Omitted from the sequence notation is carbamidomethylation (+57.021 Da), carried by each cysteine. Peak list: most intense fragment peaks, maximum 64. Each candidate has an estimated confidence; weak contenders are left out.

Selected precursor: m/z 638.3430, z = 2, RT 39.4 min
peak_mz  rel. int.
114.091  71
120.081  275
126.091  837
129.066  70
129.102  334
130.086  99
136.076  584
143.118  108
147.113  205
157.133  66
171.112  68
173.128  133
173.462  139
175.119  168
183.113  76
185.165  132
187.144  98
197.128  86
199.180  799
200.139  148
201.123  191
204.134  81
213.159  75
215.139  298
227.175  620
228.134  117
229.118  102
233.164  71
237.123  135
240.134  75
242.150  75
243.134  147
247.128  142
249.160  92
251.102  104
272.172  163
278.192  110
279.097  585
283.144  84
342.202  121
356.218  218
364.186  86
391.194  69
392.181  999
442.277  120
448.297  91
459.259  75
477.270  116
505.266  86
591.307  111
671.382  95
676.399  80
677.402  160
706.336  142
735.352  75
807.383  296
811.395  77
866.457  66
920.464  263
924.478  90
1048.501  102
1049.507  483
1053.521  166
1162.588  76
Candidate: ILELTDTVSER (prob. 99%)
Theoretical neutral mass: 1274.6718 Da; Explained intensity: 27%; Cleavages seen: 8 of 10; Measured neutral mass: 1274.671 Da
Labelled peaks: y1 175.119, a2 199.180, b2 227.175, b3 356.218, y3 391.194, y5 591.307, y6 706.336, y7 807.383, y8 920.464, y9 1049.507, y10 1162.588

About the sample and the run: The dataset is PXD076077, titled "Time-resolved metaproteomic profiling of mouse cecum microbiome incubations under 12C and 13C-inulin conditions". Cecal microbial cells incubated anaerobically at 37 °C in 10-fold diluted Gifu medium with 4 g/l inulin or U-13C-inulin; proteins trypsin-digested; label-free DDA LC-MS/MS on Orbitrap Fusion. Enzymatic digestion was performed using trypsin. Mass spectrometer: Orbitrap Fusion. Fragmentation method: HCD.